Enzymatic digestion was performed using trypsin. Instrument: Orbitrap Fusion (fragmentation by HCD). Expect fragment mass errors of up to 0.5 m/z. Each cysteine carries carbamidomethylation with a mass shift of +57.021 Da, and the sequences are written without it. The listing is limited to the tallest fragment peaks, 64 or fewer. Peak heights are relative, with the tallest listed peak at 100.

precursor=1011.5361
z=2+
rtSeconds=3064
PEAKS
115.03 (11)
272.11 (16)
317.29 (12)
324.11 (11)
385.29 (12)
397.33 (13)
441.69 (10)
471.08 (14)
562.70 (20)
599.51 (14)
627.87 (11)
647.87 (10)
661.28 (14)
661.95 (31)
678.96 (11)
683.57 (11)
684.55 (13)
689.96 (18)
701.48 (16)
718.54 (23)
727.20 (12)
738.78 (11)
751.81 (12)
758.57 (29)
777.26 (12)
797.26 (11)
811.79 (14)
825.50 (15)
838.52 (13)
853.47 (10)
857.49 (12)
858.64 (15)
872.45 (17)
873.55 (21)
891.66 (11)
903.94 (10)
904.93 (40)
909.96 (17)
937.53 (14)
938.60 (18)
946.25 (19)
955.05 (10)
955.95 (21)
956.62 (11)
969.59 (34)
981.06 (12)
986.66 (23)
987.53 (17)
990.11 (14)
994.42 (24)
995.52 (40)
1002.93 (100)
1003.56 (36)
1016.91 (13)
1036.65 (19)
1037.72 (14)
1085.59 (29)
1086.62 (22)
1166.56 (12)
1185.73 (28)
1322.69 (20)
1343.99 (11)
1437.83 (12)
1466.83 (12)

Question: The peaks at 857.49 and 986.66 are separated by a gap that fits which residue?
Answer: Peak-to-peak difference 129.17; matches glutamate (E), residue mass 129.04.

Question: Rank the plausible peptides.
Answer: {"LTGGTGVDHVVEVGGTGTLPR": 0.99}

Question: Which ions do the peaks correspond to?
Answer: y3 385.29; y7-H2O or b8-H2O 683.57; b15 2+ 689.96; b8 or y7 701.48; y8 758.57; y16 2+ 797.26; b9 838.52; y9 857.49; y19 2+ 904.93; b10 937.53; y20 2+ 955.05; y10-NH3 969.59; y10 986.66; y10 isotope 987.53; precursor-H2O 2+ 1002.93; b11 1036.65; b11 isotope 1037.72; y11 1085.59; y11 isotope 1086.62

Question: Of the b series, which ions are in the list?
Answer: b9, b10, b11 and b15.

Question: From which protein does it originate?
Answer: NAD(P)-dependent alcohol dehydrogenase (KEC54_17415, A0AAX3W9V0), residues 225 to 245 (other genes whose proteins hold it: 2).

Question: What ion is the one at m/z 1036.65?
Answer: The ion b11 gives the peak at m/z 1036.65; it corresponds to the first 11 residues (LTGGTGVDHVV), charge 1+.